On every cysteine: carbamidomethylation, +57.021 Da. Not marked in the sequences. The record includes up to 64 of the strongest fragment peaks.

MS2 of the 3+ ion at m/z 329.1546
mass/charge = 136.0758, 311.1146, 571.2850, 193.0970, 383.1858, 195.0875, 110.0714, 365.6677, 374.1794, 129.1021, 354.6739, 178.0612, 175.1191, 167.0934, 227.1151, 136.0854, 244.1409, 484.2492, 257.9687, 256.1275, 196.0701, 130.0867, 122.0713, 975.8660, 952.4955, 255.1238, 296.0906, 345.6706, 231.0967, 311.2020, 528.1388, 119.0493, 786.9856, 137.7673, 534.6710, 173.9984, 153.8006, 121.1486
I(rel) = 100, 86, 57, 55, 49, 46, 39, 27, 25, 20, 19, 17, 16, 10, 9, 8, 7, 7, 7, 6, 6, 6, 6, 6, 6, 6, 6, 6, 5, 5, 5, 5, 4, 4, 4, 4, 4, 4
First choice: GYGHSRPPD
Probability correct: 0.99
Alternatives: none
Modified residues: none
Chemical formula: C42H60N14O14
Theoretical neutral mass: 984.4413 Da
Precursor error: +0.6 ppm
Share of listed intensity explained: 60%
Bonds covered: 5 of 8
Protein match: Serine hydrolase BPHL (BPHL, Q86WA6)
Protein's organism: Homo sapiens
Neutral mass: 984.442 Da
Order not shown by the fragments: G1-Y2, R6-P7, P8-D9
Ion assignments: y2 231.0967 | y4 484.2492 | y5 571.2850 | y6^2 354.6739 | y7^2 383.1858 | y6-H2O^2 345.6706 | y7-H2O^2 374.1794 | a2 193.0970 | int GH-CO 167.0934 | int GH 195.0875 | int SR 244.1409 | imm. H 110.0714 | imm. Y 136.0758

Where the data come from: Sampled organism(s): Homo sapiens. Sample conditions: method: Q Exactive, LC-MS/MS. Frag. method: HCD.